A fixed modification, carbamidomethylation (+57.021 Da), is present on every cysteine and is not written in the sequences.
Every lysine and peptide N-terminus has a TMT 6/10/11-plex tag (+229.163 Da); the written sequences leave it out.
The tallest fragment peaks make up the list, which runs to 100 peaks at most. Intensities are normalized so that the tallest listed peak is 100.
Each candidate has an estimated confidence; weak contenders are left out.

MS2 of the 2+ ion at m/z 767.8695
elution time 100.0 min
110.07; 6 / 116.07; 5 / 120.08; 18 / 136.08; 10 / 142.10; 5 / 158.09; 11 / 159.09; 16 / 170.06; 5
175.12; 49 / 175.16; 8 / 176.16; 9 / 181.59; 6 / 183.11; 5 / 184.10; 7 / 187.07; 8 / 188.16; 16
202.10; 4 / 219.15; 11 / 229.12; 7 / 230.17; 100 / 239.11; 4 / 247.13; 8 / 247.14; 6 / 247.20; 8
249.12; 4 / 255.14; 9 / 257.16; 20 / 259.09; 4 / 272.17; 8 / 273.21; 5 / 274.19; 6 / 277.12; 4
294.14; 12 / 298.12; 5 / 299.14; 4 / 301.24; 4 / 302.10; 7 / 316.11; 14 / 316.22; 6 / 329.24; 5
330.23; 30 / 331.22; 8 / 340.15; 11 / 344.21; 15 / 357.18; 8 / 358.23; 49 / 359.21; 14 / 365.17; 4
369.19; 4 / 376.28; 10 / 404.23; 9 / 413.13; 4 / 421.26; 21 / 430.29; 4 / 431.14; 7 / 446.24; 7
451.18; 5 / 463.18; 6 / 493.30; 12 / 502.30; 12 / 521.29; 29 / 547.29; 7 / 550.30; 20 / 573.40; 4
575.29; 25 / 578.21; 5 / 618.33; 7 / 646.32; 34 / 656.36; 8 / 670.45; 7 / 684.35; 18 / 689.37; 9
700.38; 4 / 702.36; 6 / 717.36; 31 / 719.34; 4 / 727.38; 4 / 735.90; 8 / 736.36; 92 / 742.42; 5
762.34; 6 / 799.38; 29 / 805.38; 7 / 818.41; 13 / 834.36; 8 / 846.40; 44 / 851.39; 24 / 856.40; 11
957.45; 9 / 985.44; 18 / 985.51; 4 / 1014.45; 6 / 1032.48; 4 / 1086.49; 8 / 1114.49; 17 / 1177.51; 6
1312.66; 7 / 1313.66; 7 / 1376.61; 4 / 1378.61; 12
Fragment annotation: 120.08 [F immonium]; 136.08 [Y immonium]; 158.09 [y1-NH3]; 175.12 [y1]; 187.07 [internal GE]; 219.15 [internal FV-CO]; 230.17 [whole tag]; 247.14 [internal FV]; 249.12 [internal EF-CO]; 257.16 [y2-NH3]; 259.09 [internal EE]; 274.19 [y2]; 277.12 [internal EF]; 302.10 [internal N[Deamidated]GE]; 316.11 [internal GEE]; 330.23 [a1]; 358.23 [b1]; 404.23 [y3-NH3]; 421.26 [y3]; 431.14 [internal N[Deamidated]GEE]; 463.18 [internal GEEF]; 493.30 [a2]; 521.29 [b2]; 550.30 [y4]; 656.36 [a3]; 684.35 [b3]; 719.34 [y6-NH3]; 736.36 [y6]; 799.38 [b4]; 834.36 [y7-NH3]; 851.39 [y7]; 856.40 [b5]; 957.45 [a6]; 985.44 [b6]; 1014.45 [y8]; 1086.49 [a7]; 1114.49 [b7]; 1177.51 [y9]
Match: QYYN[Deamidated]GEEFVR
P(correct): 99%
Alternatives: nothing close
Elemental formula: C67[13C]4H100N15[15N]O22
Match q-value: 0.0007
Protein's organism: Sus scrofa
Neutral mass: 1533.724 Da
Stretches of unproven order: none

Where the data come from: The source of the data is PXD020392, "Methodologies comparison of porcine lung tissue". Source organism: Sus scrofa domesticus. Experimental condition: material: lung tissue; tmt mix: control and hydrogen sulfide inhalation lung samples; fraction: fraction 4. The digest was prepared with trypsin. Acquired on Orbitrap Fusion Lumos with HCD.